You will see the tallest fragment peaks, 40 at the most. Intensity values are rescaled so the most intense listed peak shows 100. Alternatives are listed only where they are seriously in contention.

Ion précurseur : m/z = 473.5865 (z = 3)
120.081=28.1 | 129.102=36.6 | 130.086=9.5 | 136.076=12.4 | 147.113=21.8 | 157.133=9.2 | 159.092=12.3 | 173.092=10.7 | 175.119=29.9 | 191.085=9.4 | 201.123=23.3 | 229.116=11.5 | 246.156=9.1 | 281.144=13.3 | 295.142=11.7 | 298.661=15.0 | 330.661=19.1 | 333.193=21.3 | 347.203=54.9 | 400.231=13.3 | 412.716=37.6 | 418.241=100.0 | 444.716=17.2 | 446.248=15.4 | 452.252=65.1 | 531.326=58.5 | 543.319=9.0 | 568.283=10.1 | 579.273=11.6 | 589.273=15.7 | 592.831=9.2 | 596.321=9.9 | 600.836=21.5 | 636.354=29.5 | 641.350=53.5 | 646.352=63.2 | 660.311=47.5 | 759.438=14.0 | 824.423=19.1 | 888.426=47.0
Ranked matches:
#1 M[Oxidation]ADRVALDLATAR	99%
Calculated monoisotopic mass: 1417.7347 Da; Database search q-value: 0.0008; Neutral mass: 1417.738 Da; Order not shown by the fragments: R4-V5
Fragment matches: 173.092 is internal AT; 175.119 is y1; 191.085 is a2; 201.123 is internal LD-CO; 229.116 is internal LD; 246.156 is y2; 295.142 is b5^2; 330.661 is b6^2; 347.203 is y3; 400.231 is y4-H2O; 418.241 is y4; 444.716 is b8^2; 452.252 is p-CH4SO^3; 531.326 is y5; 543.319 is y10^2; 589.273 is b5; 596.321 is b6-CH4SO; 600.836 is y11^2; 636.354 is y12^2; 646.352 is y6; 660.311 is b6; 759.438 is y7; 824.423 is b8-CH4SO; 888.426 is b8

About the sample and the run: Sample conditions: run type: standard; material: synthetic tryptic peptide pool. Tandem mass spectra were obtained on Orbitrap Fusion ETD by means of HCD fragmentation. The peptides are synthetic standards.